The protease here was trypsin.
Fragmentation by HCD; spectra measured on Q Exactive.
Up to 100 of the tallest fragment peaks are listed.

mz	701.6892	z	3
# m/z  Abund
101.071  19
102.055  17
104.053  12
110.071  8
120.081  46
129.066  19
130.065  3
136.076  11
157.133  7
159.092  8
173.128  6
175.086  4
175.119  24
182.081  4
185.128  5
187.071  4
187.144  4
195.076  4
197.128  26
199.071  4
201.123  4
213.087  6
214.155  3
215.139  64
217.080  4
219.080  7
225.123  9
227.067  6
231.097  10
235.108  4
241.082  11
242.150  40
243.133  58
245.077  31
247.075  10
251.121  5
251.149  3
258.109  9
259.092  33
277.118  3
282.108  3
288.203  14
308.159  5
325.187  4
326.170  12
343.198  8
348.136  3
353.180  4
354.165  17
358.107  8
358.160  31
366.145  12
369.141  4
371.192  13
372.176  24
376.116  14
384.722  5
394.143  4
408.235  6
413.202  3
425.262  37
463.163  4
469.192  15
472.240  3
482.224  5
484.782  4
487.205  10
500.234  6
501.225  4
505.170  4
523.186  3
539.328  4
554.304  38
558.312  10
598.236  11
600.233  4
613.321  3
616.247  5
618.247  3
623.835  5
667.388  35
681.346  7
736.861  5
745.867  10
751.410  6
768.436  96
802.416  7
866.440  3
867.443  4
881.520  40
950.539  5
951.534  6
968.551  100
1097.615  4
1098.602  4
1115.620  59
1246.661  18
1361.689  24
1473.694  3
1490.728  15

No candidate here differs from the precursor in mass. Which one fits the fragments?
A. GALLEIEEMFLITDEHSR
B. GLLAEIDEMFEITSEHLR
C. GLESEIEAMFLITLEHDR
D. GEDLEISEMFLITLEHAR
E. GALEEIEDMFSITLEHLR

Answer: E, GALEEIEDMFSITLEHLR. b and y ions matched: 4 for A, 5 for B, 1 for C, 2 for D and 24 for E.

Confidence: near certain
Ion assignments:
968.551 y8
768.436 y6
215.139 IT internal
1115.620 y9
243.133 LE internal
120.081 imm F
881.520 y7
242.150 b3
554.304 y4
425.262 y3
667.388 y5
259.092 EE internal
358.160 IED internal
245.077 ED internal
197.128 IT-H2O internal
175.119 y1
1361.689 y11
372.176 LEE internal
129.066 b2
101.071 a2
1246.661 y10
354.165 LEE-H2O internal
102.055 imm E
1490.728 y12
376.116 EDM internal
288.203 y2
371.192 b4
104.053 imm M
366.145 MFS internal
241.082 EE-H2O internal
745.867 y12++
247.075 DM internal
558.312 y9++
487.205 EIED internal
231.097 EE-CO internal
225.123 LE-H2O internal
110.071 imm H
358.107 EDM-H2O internal
343.198 a4
681.346 y11++
219.080 DM-CO internal
802.416 y13++
157.133 AL-CO internal
173.128 SI-CO internal
408.235 y3-NH3
951.534 y8-NH3
751.410 y6-NH3
500.234 b5
227.067 ED-H2O internal
185.128 AL internal
623.835 y10++
736.861 y12-H2O++
384.722 y6++
950.539 y8-H2O
482.224 b5-H2O
353.180 b4-H2O
1098.602 y9-NH3
484.782 y8++
235.108 FS internal
201.123 SI internal
1097.615 y9-H2O
217.080 ED-CO internal
394.143 DMF internal
187.144 IT-CO internal
348.136 MFS-H2O internal
613.321 b6
523.186 EDMF internal
251.149 HL internal
472.240 a5
1473.694 y12-NH3
214.155 a3